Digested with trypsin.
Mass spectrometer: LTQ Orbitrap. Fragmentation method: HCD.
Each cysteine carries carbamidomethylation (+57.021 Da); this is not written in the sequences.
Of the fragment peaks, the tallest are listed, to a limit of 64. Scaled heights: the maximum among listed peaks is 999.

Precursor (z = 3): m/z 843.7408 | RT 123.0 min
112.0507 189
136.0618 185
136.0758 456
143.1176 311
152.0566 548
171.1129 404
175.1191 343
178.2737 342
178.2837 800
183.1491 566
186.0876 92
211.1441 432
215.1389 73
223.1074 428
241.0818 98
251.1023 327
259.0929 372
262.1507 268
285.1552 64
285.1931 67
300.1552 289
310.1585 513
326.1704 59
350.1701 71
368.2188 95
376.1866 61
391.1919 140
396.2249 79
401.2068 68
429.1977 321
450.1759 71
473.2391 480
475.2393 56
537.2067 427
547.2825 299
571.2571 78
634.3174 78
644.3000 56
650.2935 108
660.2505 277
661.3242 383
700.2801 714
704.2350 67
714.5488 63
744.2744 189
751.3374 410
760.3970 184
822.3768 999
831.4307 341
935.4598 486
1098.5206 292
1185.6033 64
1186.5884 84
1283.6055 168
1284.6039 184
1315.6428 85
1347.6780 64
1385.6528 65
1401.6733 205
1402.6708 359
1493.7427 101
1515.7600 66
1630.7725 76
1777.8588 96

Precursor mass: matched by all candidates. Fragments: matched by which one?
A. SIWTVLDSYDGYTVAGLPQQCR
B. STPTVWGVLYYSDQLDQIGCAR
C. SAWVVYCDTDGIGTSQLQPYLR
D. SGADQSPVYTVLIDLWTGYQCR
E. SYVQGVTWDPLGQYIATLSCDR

Answer: E

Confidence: 99%
Fragment annotation:
175.1191 y1
450.1759 y3
537.2067 y4
650.2935 y5
751.3374 y6
822.3768 y7
935.4598 y8
1098.5206 y9
1283.6055 y11
1493.7427 y13
251.1023 b2
350.1701 b3
634.3174 b6
223.1074 a2
285.1552 int VQG
326.1704 int DPL
396.2249 int PLGQ
136.0758 imm. Y
1284.6039 y11 iso1